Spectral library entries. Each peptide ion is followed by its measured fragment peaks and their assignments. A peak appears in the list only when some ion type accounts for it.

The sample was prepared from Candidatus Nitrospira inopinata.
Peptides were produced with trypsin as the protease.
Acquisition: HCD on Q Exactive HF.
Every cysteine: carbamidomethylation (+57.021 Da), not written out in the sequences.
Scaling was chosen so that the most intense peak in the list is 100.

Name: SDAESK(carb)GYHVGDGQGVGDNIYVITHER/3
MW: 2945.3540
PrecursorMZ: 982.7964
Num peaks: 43
203.067 15 b2
274.104 17 b3
287.100 5 int GDN
304.162 7 y2
358.155 4 int GYH
375.152 4 a4
385.136 4 b4-H2O
400.182 3 int GDNI
403.147 11 b4
441.222 14 y3
459.247 8 y7 2+
490.179 4 b5
542.270 38 y4
572.809 3 y9 2+
655.354 44 y5
658.835 5 y11 2+
736.880 4 y13 2+
737.386 4 y13 2+ M+1
754.422 47 y6
757.815 3 b15-NH3 2+
900.464 4 y7-NH3
915.447 4 y17 2+
917.486 100 y7
1006.935 3 b20-NH3 2+
1018.423 4 b9
1030.571 16 y8
1033.509 8 y19 2+
1100.466 3 b10-NH3
1117.495 4 b10
1135.040 4 y21-NH3 2+
1143.555 12 y21 2+
1144.622 17 y9
1242.612 3 y10-NH3
1259.645 9 y10
1264.106 4 y23-NH3 2+
1299.637 6 y11-NH3
1316.663 48 y11
1415.734 4 y12
1472.754 10 y13
1514.625 4 b15-NH3
1630.707 3 b16
1657.831 6 y15
1829.885 6 y17
Chance of being right: 0.90